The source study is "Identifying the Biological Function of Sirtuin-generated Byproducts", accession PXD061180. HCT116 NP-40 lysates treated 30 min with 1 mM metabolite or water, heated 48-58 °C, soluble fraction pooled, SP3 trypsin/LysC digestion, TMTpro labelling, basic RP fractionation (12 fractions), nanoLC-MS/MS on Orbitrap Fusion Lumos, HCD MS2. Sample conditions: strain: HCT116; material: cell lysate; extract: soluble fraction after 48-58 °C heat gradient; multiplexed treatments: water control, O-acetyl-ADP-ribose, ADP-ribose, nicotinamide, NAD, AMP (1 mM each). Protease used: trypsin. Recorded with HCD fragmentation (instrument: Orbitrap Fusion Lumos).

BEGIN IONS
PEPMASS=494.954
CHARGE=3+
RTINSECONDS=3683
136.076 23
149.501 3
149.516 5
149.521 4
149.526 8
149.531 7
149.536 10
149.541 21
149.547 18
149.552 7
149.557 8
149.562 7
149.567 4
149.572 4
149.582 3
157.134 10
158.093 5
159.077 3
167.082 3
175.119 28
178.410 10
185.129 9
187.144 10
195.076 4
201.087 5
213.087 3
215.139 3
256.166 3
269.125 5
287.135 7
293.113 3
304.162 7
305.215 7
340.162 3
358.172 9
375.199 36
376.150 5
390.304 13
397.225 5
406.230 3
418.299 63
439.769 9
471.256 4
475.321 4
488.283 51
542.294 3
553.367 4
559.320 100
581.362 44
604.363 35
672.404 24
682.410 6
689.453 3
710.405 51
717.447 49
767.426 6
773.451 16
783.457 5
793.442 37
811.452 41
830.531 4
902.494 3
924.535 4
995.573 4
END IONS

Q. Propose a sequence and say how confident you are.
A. [+304.2071]-IYETLALAER
Match probability: 99%

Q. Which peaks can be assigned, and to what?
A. y1 +R 175.119; y2 +E 304.162; y3 +A 375.199; y4 +L 488.283; y5 +A 559.320; y6 +L 672.404; y7 +T 773.451; y8 +E 902.494; b1 +[+304.2071]-I 418.299; b2 +Y 581.362; b3 +E 710.405; b4 +T 811.452; b5 +L 924.535; b6 +A 995.573; y1-NH3 158.093; y2-NH3 287.135; y3-NH3 358.172; y4-NH3 471.256; y5-NH3 542.294; b4-H2O 793.442; a1 390.304; a2 553.367; a3 682.410; a4 783.457; LA-CO internal 157.134; LA internal 185.129; TL-CO internal 187.144; AE internal 201.087; TL internal 215.139; ALA internal 256.166; YE internal 293.113; immonium Y 136.076; whole tag 305.215

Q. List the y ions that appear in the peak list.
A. y1, y2, y3, y4, y5, y6, y7 and y8.

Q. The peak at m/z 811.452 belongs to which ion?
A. At m/z 811.452 the ion is b4, which denotes the first 4 residues (IYET), charge 1+.

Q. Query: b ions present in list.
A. b1, b2, b3, b4, b5 and b6.

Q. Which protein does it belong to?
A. Lariat debranching enzyme (DBR1, Q9UK59), residues 16 to 25.